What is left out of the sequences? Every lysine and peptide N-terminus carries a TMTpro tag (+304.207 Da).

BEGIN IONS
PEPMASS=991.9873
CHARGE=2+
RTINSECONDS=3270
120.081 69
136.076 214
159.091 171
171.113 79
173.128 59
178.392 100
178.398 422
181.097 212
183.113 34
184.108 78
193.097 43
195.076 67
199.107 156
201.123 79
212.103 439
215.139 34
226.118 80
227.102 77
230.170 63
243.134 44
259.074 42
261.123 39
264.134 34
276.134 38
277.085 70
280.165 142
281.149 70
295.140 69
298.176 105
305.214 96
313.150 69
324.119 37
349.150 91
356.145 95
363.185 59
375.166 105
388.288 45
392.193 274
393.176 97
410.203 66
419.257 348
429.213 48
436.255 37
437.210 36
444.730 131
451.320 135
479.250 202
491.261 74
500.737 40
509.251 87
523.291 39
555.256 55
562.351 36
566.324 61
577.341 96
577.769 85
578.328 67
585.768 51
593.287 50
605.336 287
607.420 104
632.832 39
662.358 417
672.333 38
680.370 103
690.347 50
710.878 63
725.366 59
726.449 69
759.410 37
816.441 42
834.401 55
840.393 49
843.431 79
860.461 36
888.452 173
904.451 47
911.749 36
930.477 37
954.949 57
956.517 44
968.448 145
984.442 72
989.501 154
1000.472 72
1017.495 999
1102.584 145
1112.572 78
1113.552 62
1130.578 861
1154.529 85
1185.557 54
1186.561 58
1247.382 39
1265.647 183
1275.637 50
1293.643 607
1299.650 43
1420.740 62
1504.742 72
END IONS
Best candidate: NWGPEEIYPNPTVY
ID confidence: good
Calculated mass: 1981.9746 Da | Error: -7.4 ppm | Share of listed intensity explained: 65% | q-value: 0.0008 | From protein: Protein SCD6 (SCD6, P45978) | Residues: 48-61 | Neutral mass: 1981.960 Da | Cleavage: one end was not made by the enzyme
Fragment matches:
y2: 281.149
y4: 479.250
y5: 593.287
y6: 690.347
b1: 419.257
b2: 605.336
b3: 662.358
b4: 759.410
b5: 888.452
b6: 1017.495
b7: 1130.578
b8: 1293.643
b10: 1504.742
y6-H2O: 672.333
b6-NH3: 1000.472
b7-H2O: 1112.572
b7-NH3: 1113.552
b8-H2O: 1275.637
a2: 577.341
a5: 860.461
a6: 989.501
a7: 1102.584
a8: 1265.647
int(PT-CO): 171.113
int(TV-CO): 173.128
int(PT-H2O): 181.097
int(TV-H2O): 183.113
int(PN-CO): 184.108
int(PT): 199.107
int(TV): 201.123
int(PN): 212.103
int(EI-CO): 215.139
int(PE): 227.102
int(EI): 243.134
int(YP): 261.123
int(PTV-H2O): 280.165
int(NPT-H2O): 295.140
int(PTV): 298.176
int(NPT): 313.150
int(PEE): 356.145
int(YPN): 375.166
int(PNPT): 410.203
imm(Y): 136.076
imm(W): 159.091
whole tag: 305.214

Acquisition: This one is from Saccharomyces cerevisiae. Sample conditions: strain: W303; material: cells; genotype: wild type; medium: YEPD (yeast extract, peptone, glucose); method: TMT isobaric labelling. Peptides were generated by digestion with trypsin. Tandem mass spectra were obtained by HCD.